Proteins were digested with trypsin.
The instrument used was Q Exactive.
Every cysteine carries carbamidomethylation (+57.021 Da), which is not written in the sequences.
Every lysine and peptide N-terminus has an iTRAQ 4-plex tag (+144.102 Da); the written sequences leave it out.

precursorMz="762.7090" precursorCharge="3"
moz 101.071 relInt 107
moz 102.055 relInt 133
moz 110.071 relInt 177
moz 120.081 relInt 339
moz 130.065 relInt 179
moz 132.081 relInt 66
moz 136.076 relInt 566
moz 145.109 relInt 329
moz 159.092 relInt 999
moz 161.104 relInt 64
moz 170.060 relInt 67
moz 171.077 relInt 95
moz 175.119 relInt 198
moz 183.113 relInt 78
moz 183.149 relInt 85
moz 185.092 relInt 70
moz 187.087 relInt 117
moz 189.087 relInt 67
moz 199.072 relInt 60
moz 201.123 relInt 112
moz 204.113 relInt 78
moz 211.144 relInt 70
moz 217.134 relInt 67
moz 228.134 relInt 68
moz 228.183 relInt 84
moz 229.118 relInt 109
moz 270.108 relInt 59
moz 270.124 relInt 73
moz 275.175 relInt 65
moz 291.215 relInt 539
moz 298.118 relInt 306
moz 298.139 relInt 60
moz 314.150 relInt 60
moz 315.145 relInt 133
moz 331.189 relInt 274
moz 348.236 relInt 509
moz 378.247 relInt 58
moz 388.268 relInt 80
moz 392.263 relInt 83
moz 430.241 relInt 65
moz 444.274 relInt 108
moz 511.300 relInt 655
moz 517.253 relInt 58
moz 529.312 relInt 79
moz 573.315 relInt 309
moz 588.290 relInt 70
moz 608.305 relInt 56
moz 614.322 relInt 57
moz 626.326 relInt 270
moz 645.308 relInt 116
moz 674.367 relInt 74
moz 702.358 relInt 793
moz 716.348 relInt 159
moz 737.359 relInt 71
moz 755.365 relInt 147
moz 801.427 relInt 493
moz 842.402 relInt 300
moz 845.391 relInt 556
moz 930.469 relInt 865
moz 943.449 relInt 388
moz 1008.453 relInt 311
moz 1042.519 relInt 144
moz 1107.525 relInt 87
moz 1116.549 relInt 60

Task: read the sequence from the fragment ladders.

The precursor at m/z 762.7090, charge 3+, has a neutral mass of 2285.105 Da.

Starting from water plus a proton (19.018), the y series reads from the C-terminus:
y1 291.215: +272.197 = K(+144.10)
y2 348.236: +57.021 = G
y3 511.300: +163.064 = Y
y4 626.326: +115.026 = D
y5 755.365: +129.039 = E
y6 842.402: +87.037 = S
y7 943.449: +101.047 = T
y8 1042.519: +99.070 = V
From the last y ion to the whole peptide (MH+): 1243.59 = a gap of unknown composition

Reading the b ions from the N-terminus, with a proton (1.007) as the start:
b1 331.189: +330.182 = W with the terminal +144.10
b2 444.274: +113.085 = L/I
b3 573.315: +129.041 = E
b4 702.358: +129.043 = E
b5 801.427: +99.069 = V
b6 930.469: +129.042 = E
b7 1116.549: +186.080 = W

Between the cleavages of b 1116.549 and y 1042.519, by the precursor mass: 128.05 = Q

WLEEVEWQVTSEDYGK is the matched peptide, and its calculated mass is 2285.110 Da. Telling L from I takes more than these masses.

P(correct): 0.99
Interpreted peaks:
  159.09 Imm-W
  930.47 b6
  702.36 b4
  511.30 y3
  136.08 Imm-Y
  291.22 y1
  348.24 y2
  801.43 b5
  943.45 y7
  145.11 whole tag
  573.32 b3
  842.40 y6
  331.19 b1
  626.33 y4
  755.37 y5
  1042.52 y8
  315.15 internal WQ
  102.06 Imm-E
  201.12 internal VT
  229.12 internal EV
  444.27 b2
  101.07 Imm-Q
  171.08 internal TS-H2O
  183.11 internal VT-H2O
  674.37 a4
  737.36 y5-H2O
  228.13 internal QV
  189.09 internal TS
  1116.55 b7